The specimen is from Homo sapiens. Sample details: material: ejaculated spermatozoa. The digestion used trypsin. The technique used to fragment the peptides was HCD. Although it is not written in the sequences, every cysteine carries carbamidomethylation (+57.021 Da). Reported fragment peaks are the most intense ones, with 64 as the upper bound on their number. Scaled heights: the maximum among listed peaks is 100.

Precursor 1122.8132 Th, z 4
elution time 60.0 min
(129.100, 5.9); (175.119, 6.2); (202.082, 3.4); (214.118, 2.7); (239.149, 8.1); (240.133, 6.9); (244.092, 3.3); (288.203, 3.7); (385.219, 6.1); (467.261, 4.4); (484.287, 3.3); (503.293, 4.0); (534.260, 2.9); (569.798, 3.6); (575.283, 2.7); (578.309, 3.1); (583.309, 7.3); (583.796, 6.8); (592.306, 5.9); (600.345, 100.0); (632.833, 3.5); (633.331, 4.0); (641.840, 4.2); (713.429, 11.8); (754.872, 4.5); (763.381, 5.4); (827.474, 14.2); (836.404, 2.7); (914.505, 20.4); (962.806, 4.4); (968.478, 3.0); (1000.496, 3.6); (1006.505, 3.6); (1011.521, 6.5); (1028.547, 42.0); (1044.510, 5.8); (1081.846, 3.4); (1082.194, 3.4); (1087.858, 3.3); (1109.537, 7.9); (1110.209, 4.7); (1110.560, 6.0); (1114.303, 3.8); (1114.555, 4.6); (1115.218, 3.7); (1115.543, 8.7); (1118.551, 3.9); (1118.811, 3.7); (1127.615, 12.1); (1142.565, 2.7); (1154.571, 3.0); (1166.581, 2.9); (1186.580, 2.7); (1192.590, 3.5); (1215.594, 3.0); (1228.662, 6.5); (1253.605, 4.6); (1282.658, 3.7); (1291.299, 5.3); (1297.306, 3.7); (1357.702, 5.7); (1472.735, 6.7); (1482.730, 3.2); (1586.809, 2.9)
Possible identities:
  QKQVKDNENVVNEYSSELEKHQLYIDETVNSNIPTNLR [0.90]
Theoretical neutral mass: 4487.2205 Da; Error: +0.7 ppm; Share of listed intensity explained: 73%; Cleavages seen: 18 of 37; Taxon: Homo sapiens; Precursor neutral mass: 4487.224 Da
Peak annotations: 175.12 = y1; 202.08 = int. NS; 214.12 = int. NV; 239.15 = b2-H2O; 240.13 = b2-NH3; 244.09 = int. NE; 288.20 = y2; 385.22 = b3; 467.26 = b4-NH3; 484.29 = b4; 503.29 = y4; 534.26 = b9-NH3++; 583.80 = b10-NH3++; 592.31 = b10++; 600.35 = y5; 632.83 = b11-H2O++; 633.33 = b11-NH3++; 641.84 = b11++; 713.43 = y6; 754.87 = b13-NH3++; 763.38 = b13++; 827.47 = y7; 836.40 = b14-NH3++; 914.51 = y8; 968.48 = b24+++; 1011.52 = y9-NH3; 1028.55 = y9; 1044.51 = b26+++; 1118.55 = p-NH3++++; 1118.81 = p-NH3++++ iso1; 1127.62 = y10; 1166.58 = b10-NH3; 1228.66 = y11; 1357.70 = y12; 1472.74 = y13